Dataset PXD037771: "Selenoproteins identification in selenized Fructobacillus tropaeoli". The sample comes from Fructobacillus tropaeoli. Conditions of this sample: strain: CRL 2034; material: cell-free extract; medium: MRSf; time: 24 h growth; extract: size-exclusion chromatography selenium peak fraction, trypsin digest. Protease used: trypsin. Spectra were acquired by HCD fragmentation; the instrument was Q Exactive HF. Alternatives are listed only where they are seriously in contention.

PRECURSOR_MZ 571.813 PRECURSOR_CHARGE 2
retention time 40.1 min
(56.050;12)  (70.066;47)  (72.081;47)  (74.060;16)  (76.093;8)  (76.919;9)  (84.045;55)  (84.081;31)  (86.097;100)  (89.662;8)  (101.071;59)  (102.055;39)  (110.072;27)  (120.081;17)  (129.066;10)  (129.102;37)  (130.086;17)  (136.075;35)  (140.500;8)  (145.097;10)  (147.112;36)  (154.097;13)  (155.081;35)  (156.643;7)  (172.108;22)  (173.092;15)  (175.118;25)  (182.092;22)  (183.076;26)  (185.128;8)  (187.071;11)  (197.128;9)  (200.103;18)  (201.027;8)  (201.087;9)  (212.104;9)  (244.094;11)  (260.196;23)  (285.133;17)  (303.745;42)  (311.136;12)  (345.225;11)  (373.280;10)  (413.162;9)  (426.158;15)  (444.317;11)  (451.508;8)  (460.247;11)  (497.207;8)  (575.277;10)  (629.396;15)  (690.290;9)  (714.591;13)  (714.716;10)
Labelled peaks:
y1 +K 147.112
y2 +L 260.196
y3 +L 373.280
y4 +A 444.317
y6 +GQ 629.396
b2 +QA 200.103
y1-H2O 129.102
y1-NH3 130.086
b2-H2O 182.092
b2-NH3 183.076
b3-NH3 311.136
b4-NH3 426.158
a1 101.071
a2 172.108
internal DAG 244.094
immonium Q-NH3 84.045
immonium K-NH3 84.081
immonium L/I 86.097
Peptide candidates:
  QAQDAGQALLK: 0.99
Modified residues: none; Formula: C48H83N15O17; Calculated mass: 1141.6091 Da; Explained intensity: 47%; Cleavages seen: 6 of 10; Neutral mass: 1141.611 Da; Residues the ladder does not order: Q1-A2, Q3-A5, G6-Q7